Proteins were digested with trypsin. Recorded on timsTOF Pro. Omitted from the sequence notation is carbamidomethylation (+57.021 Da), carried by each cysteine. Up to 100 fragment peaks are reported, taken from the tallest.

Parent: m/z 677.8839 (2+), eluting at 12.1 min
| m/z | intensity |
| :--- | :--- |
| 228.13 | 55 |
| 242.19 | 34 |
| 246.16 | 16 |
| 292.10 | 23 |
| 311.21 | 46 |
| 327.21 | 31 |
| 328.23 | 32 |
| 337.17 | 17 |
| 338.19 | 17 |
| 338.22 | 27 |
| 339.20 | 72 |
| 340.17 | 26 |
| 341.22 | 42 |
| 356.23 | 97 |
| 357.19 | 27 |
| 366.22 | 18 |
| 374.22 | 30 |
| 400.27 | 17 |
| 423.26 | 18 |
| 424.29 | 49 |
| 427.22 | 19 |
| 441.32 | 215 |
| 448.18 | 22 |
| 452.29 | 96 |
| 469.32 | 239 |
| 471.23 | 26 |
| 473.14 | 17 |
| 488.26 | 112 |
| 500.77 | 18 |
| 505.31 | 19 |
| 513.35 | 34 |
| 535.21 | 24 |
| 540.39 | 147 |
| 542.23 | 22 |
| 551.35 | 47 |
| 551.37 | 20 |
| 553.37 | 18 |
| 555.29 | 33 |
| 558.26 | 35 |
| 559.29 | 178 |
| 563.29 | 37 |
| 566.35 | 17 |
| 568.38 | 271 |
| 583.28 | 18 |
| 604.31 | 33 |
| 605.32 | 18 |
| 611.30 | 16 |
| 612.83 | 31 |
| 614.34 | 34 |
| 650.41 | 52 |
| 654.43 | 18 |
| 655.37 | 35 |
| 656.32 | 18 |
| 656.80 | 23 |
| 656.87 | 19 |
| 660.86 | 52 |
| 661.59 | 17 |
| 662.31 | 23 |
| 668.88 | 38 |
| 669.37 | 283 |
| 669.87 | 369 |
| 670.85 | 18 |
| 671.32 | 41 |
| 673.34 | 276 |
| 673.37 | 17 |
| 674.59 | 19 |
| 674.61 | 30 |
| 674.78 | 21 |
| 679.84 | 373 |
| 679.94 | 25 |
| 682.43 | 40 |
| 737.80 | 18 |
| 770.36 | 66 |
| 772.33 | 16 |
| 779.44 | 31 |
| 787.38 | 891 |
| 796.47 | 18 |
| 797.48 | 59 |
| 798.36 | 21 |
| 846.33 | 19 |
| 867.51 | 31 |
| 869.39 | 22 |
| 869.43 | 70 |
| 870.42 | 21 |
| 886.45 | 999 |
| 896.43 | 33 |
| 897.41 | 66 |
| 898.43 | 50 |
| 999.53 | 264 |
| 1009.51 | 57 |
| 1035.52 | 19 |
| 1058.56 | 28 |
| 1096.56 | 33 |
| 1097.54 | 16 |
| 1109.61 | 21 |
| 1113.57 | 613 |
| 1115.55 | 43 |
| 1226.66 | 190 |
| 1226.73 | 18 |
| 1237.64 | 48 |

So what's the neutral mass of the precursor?
That works out to 1353.753 Da: (m/z − 1.00728) × 2.

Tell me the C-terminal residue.
It is arginine (R).

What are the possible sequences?
1. KINIVSDPNQAR: strong

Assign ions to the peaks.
{"886.45": "y8", "787.38": "y7", "1113.57": "y10", "669.87": "p-NH3++ isotope", "669.37": "p-NH3++", "568.38": "b5", "999.53": "y9", "469.32": "b4", "441.32": "a4", "1226.66": "y11", "540.39": "a5", "488.26": "y4", "356.23": "b3", "452.29": "b4-NH3", "339.20": "b3-NH3", "869.43": "y8-NH3", "770.36": "y7-NH3", "551.35": "b5-NH3", "341.22": "int(INI)", "668.88": "p-H2O++", "242.19": "b2", "1096.56": "y10-NH3", "555.29": "b10++", "328.23": "a3", "327.21": "int(NIV)", "867.51": "b8", "374.22": "y3", "338.22": "b3-H2O", "357.19": "y3-NH3", "471.23": "y4-NH3", "1109.61": "b10", "605.32": "y11-NH3++", "246.16": "y2"}

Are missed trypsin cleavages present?
1 left uncut: after K1.

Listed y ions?
y2, y3, y4, y7, y8, y9, y10 and y11.

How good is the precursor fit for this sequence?
Calculated m/z 677.8755 implies an error of +12.4 ppm.

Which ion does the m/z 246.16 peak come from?
The ion observed at m/z 246.16 is y2. It represents the last 2 residues (AR), charge 1+.